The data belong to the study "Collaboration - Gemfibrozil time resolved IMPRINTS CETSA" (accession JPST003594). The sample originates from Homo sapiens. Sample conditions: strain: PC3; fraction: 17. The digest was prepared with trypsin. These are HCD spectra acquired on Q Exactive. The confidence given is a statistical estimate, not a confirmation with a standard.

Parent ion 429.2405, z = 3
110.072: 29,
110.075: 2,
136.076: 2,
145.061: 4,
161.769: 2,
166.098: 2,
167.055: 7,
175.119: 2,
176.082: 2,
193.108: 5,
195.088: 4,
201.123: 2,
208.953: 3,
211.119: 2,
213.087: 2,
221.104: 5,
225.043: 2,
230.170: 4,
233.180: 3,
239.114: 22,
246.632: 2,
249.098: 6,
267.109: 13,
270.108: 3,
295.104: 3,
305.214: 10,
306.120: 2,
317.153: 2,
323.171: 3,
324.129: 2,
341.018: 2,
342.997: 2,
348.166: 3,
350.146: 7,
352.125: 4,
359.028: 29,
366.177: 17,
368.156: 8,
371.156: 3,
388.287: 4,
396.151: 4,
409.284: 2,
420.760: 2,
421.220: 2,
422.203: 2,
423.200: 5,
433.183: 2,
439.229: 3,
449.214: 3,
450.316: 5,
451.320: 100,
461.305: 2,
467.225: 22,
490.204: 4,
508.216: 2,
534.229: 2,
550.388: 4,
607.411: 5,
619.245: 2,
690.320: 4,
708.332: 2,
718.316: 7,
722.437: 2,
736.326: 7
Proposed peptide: VEHTPDGVK[+304.2071]
Reliability: near certain, 99%
Molecular formula: C50[13C]7H93N13[15N]2O18 | Theoretical neutral mass: 1284.6999 Da | Explained intensity: 68% | Observed mass: 1284.700 Da | Residues the ladder does not order: V1-H3
Explained peaks:
110.072: 29 [imm(H)],
110.075: 2 [?],
136.076: 2 [?],
145.061: 4 [?],
161.769: 2 [?],
166.098: 2 [?],
167.055: 7 [?],
175.119: 2 [?],
176.082: 2 [?],
193.108: 5 [?],
195.088: 4 [?],
201.123: 2 [a2],
208.953: 3 [?],
211.119: 2 [internal HT-CO],
213.087: 2 [internal PD],
221.104: 5 [internal HT-H2O],
225.043: 2 [?],
230.170: 4 [?],
233.180: 3 [?],
239.114: 22 [internal HT],
246.632: 2 [?],
249.098: 6 [internal EH-H2O],
267.109: 13 [internal EH],
270.108: 3 [internal PDG],
295.104: 3 [?],
305.214: 10 [intact tag],
306.120: 2 [?],
317.153: 2 [?],
323.171: 3 [?],
324.129: 2 [?],
341.018: 2 [?],
342.997: 2 [?],
348.166: 3 [b3-H2O],
350.146: 7 [internal EHT-H2O],
352.125: 4 [?],
359.028: 29 [?],
366.177: 17 [b3],
368.156: 8 [internal EHT],
371.156: 3 [internal TPDG],
388.287: 4 [?],
396.151: 4 [?],
409.284: 2 [?],
420.760: 2 [?],
421.220: 2 [?],
422.203: 2 [?],
423.200: 5 [?],
433.183: 2 [?],
439.229: 3 [a4],
449.214: 3 [b4-H2O],
450.316: 5 [?],
451.320: 100 [y1],
461.305: 2 [?],
467.225: 22 [b4],
490.204: 4 [?],
508.216: 2 [?],
534.229: 2 [?],
550.388: 4 [y2],
607.411: 5 [y3],
619.245: 2 [?],
690.320: 4 [?],
708.332: 2 [a7],
718.316: 7 [b7-H2O],
722.437: 2 [y4],
736.326: 7 [b7]